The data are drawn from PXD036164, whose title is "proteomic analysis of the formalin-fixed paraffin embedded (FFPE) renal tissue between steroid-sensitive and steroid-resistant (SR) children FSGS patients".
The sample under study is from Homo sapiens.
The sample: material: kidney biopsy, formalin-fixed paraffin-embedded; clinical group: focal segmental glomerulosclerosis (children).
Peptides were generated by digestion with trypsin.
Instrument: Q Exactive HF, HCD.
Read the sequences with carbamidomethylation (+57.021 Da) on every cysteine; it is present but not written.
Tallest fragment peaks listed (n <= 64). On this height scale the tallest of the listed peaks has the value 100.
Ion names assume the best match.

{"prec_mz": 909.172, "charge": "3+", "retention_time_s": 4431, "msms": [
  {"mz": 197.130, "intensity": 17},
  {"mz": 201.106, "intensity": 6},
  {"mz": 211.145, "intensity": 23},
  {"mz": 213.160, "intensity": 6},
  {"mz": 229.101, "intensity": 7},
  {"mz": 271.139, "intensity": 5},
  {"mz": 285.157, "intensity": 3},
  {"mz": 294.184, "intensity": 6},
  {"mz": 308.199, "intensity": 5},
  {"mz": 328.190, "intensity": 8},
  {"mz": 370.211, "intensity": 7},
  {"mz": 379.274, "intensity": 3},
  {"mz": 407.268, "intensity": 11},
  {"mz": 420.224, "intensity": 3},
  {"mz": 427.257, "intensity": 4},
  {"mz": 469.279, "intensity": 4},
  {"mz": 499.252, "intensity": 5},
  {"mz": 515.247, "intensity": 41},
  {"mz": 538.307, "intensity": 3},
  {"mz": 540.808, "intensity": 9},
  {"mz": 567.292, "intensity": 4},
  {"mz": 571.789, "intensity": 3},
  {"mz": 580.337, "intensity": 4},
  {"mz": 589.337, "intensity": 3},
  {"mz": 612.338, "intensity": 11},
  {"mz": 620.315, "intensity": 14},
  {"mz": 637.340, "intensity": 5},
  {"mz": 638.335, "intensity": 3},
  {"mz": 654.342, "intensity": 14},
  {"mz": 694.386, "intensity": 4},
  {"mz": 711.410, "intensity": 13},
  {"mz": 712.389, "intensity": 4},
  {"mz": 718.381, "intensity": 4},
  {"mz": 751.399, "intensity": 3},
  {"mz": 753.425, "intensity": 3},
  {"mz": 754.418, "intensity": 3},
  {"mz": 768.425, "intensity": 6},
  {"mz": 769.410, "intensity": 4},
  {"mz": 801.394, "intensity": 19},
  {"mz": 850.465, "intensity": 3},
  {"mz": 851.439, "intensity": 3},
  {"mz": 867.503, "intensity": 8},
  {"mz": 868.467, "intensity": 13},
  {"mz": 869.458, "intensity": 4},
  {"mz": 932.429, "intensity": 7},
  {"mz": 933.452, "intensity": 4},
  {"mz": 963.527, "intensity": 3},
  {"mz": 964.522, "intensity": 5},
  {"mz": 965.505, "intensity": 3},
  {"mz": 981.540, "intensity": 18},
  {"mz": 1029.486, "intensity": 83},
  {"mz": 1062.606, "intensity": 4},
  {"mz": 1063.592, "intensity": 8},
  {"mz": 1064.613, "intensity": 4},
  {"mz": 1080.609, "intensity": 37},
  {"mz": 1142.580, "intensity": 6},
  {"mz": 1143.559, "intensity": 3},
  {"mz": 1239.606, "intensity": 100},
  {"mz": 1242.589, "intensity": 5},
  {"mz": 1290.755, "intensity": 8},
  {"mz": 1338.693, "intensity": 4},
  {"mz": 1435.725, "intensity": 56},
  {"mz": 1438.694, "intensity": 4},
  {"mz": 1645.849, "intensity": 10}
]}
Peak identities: internal VP = 197.130 | internal PM-CO = 201.106 | internal PI = 211.145 | b2 = 213.160 | internal PM = 229.101 | internal GVN = 271.139 | internal VGQ = 285.157 | internal PVP = 294.184 | internal PIP = 308.199 | b3 = 328.190 | internal VGVN = 370.211 | internal VPIP = 407.268 | y4 = 420.224 | b4 = 427.257 | y9 2+ = 515.247 | y5 = 567.292 | y10 2+ = 571.789 | b6 = 612.338 | y11 2+ = 620.315 | b7-NH3 = 694.386 | b7 = 711.410 | y13 2+ = 718.381 | b8-NH3 = 751.399 | b8 = 768.425 | y7 = 801.394 | b9-NH3 = 850.465 | b9 = 867.503 | y8 = 932.429 | b10-H2O = 963.527 | b10-NH3 = 964.522 | b10 = 981.540 | y9 = 1029.486 | b11-H2O = 1062.606 | b11-NH3 = 1063.592 | b11 = 1080.609 | y10 = 1142.580 | y11 = 1239.606 | b13 = 1290.755 | y12 = 1338.693 | y13 = 1435.725
Ranking:
- LVDVGQVGVNVPIPVPLPMFSFTGSR (99%)
Mods: none
Formula: C126H201N31O34S
Monoisotopic mass: 2724.4673 Da
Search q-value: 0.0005
From protein: Methylmalonate-semialdehyde/malonate-semialdehyde dehydrogenase [acylating], mitochondrial (ALDH6A1, Q02252)
Species: Homo sapiens